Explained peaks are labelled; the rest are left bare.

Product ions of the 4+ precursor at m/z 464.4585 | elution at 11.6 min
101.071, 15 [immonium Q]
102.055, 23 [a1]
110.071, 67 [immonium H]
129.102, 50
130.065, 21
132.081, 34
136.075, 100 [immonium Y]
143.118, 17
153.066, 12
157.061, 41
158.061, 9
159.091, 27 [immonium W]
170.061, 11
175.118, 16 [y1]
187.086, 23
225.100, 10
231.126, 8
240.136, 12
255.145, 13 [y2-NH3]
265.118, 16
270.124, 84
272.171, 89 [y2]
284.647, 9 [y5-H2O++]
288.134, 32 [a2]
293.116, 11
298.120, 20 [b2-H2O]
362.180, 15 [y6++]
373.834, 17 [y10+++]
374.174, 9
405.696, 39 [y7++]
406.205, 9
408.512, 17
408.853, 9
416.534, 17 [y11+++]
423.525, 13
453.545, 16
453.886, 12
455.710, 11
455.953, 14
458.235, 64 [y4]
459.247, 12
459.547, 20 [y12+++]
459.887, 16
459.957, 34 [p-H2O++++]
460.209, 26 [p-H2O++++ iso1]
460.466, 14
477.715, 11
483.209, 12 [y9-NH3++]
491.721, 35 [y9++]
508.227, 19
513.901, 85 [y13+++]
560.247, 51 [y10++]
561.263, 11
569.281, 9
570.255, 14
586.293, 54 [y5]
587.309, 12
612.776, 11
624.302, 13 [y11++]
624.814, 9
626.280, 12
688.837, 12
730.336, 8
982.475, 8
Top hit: EWYEKHGN[+0.9840]SHQGEPR, firm
Backbone bonds with an ion: 11 of 14
Protein: Keratin, type I cytoskeletal 10 (KRT10, P13645)
Position in protein: 180-194

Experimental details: organism=Homo sapiens. The digest was prepared with trypsin. Frag. method: HCD.